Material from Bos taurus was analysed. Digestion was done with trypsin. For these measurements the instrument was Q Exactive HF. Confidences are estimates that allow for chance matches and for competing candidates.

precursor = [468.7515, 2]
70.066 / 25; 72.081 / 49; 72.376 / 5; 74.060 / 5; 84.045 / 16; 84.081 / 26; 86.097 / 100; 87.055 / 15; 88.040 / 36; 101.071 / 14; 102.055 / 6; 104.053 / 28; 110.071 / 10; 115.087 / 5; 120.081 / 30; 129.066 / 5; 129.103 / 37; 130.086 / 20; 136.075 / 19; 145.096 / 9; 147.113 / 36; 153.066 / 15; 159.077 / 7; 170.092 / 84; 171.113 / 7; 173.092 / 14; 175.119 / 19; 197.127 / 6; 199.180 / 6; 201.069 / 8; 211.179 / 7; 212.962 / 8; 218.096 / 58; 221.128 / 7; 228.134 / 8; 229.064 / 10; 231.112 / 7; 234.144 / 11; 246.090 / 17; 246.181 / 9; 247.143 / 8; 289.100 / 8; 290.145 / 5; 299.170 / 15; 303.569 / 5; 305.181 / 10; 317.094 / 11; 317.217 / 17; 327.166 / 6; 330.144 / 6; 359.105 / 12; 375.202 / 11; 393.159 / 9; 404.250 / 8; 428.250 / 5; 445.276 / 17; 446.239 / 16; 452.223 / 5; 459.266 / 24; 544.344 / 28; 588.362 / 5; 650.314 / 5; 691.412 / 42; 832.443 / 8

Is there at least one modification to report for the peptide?
No, nothing to report.

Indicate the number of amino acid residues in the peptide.
8 amino acid residues.

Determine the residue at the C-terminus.
Lysine [K].

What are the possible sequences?
NMFVQAVK - 99%

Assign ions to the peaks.
218.096 is a2, 72.081 is imm(V), 691.412 is y6, 129.103 is y1-H2O, 147.113 is y1, 120.081 is imm(F), 544.344 is y5, 104.053 is imm(M), 84.081 is imm(K-NH3), 130.086 is y1-NH3, 445.276 is y4, 317.217 is y3, 246.090 is b2, 446.239 is internal-FVQA, 84.045 is imm(Q-NH3), 87.055 is a1, 299.170 is internal-VQA, 101.071 is imm(Q), 375.202 is internal-FVQ, 229.064 is b2-NH3, 393.159 is b3, 246.181 is y2, 428.250 is y4-NH3

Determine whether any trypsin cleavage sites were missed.
No, none.

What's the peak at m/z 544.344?
Peak at m/z 544.344, assigned y5: the last 5 residues (VQAVK), charge 1+.